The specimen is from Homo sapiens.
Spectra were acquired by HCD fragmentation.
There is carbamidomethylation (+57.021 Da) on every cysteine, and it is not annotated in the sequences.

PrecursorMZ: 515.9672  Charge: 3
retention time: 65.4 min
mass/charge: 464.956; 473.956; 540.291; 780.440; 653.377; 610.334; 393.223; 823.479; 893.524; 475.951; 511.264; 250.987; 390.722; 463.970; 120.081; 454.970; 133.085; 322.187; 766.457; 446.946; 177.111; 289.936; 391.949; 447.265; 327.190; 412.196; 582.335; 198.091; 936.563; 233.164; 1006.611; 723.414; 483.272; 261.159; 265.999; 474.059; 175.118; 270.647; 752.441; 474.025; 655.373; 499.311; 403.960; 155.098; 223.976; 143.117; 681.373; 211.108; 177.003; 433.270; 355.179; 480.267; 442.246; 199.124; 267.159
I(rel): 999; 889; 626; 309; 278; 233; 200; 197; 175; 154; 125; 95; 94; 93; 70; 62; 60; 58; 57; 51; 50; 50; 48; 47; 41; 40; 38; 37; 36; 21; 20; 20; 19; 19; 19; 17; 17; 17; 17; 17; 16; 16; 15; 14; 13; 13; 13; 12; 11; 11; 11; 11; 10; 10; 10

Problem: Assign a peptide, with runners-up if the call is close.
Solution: PAWGVVLGLLFAFR - very high, 99%

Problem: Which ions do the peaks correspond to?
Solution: 120.081 immonium F | 175.118 y1 | 233.164 internal LF-CO | 261.159 internal LF | 270.647 y4²⁺ | 322.187 y2 | 327.190 y5²⁺ | 355.179 b3 | 393.223 y3 | 412.196 b4 | 442.246 internal WGVV | 483.272 a5 | 511.264 b5 | 540.291 y4 | 582.335 a6 | 610.334 b6 | 653.377 y5 | 723.414 b7 | 752.441 a8 | 766.457 y6 | 780.440 b8 | 823.479 y7 | 893.524 b9 | 936.563 y8 | 1006.611 b10